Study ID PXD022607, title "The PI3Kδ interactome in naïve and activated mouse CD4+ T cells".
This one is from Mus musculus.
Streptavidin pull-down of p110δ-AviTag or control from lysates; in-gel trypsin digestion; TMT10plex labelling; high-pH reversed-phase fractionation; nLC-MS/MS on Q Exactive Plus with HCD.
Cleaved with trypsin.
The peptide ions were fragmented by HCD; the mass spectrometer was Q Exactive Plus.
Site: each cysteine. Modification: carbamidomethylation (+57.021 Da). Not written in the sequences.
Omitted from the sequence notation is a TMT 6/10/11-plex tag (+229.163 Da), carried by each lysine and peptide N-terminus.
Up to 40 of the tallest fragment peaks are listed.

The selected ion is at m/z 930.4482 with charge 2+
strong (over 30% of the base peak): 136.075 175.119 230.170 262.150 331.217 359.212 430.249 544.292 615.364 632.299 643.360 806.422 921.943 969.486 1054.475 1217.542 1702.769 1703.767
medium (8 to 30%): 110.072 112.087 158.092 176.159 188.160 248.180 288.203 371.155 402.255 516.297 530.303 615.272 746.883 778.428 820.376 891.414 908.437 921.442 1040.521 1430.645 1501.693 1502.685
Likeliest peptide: EANVYYASTPSGESR (confidence 99%)
PTMs: only the fixed ones
Elemental formula: C77[13C]4H123N20[15N]O29
Calculated mass: 1858.8900 Da
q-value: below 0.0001
Organism: Mus musculus
Precursor neutral mass: 1858.882 Da
Fragment matches:
m/z 175.119: y1
m/z 262.150: y2
m/z 632.299: y6
m/z 820.376: y8
m/z 891.414: y9
m/z 1054.475: y10
m/z 1217.542: y11
m/z 1430.645: y13
m/z 1501.693: y14
m/z 359.212: b1
m/z 430.249: b2
m/z 544.292: b3
m/z 643.360: b4
m/z 806.422: b5
m/z 969.486: b6
m/z 1040.521: b7
m/z 158.092: y1-NH3
m/z 615.272: y6-NH3
m/z 331.217: a1
m/z 402.255: a2
m/z 516.297: a3
m/z 615.364: a4
m/z 778.428: a5
m/z 921.442: precursor-H2O++
m/z 921.943: precursor-NH3++
m/z 371.155: PSGE internal
m/z 112.087: imm. R-NH3
m/z 136.075: imm. Y
m/z 230.170: intact tag
m/z 1502.685: y14 iso1